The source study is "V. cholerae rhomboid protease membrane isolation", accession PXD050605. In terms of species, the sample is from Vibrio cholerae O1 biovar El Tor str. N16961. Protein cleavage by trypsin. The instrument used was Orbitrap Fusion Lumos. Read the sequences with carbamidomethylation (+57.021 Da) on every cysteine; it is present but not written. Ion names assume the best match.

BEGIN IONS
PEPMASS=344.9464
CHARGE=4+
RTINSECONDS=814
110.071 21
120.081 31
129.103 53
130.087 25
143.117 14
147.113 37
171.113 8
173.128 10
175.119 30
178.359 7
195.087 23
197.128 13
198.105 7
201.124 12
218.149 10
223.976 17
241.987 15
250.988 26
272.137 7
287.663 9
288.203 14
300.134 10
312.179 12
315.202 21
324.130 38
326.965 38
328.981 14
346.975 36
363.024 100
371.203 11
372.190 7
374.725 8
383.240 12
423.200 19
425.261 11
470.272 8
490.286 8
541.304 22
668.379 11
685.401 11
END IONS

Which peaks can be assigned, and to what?
147.113 -> y1 +K, 218.149 -> y2 +A, 315.202 -> y3 +P, 685.401 -> y6 +VRD, 195.087 -> b2 +GH, 324.130 -> b3 +E, 423.200 -> b4 +V, 129.103 -> y1-18, 130.087 -> y1-17, 201.124 -> y2-17, 668.379 -> y6-17, 371.203 -> internal VRD, 470.272 -> internal VVRD, 110.071 -> imm H

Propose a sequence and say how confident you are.
GHEVVAVVRDPAK
Est. probability: 0.99
Also possible: none